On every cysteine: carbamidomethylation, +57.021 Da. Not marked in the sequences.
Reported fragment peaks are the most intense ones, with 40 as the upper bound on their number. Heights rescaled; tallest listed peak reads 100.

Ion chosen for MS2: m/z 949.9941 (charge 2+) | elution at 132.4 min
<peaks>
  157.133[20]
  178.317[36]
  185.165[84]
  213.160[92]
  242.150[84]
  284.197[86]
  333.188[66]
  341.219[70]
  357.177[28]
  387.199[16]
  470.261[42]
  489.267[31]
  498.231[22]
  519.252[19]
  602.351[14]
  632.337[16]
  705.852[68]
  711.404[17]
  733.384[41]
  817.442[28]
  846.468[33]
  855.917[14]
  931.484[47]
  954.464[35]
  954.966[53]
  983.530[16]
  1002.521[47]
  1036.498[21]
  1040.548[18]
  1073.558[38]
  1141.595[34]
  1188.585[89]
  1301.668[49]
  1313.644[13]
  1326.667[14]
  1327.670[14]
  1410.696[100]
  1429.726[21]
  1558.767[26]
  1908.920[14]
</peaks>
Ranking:
- [Carbamyl]-VVVEQLDAANSQIDQVK (prob. 85%)
- other (prob. 15%)
Calculated monoisotopic mass: 1897.9745 Da
Mass error: -0.5 ppm
Backbone bonds with an ion: 11 of 16
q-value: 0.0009
Stretches of unproven order: V1-V2, S11-Q12, D14-K17
Annotation: b2 = 242.150; b3 = 341.219; internal-VEQ = 357.177; b4 = 470.261; y4 = 489.267; y5 = 602.351; b6 = 711.404; y7 = 817.442; y8 = 931.484; y9 = 1002.521; y10 = 1073.558; y11 = 1188.585; y12 = 1301.668; y13 = 1429.726; y14 = 1558.767

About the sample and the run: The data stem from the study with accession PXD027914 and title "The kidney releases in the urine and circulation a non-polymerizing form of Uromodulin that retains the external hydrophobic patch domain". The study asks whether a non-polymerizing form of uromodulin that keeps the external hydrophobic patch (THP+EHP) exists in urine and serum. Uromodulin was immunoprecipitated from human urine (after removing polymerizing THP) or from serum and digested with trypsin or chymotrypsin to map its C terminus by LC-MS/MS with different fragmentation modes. Sample conditions: organism: Homo sapiens; method: Orbitrap Fusion Lumos, trypsin digest, EThcD. The proteins were cleaved with trypsin. Fragment ions were generated by HCD.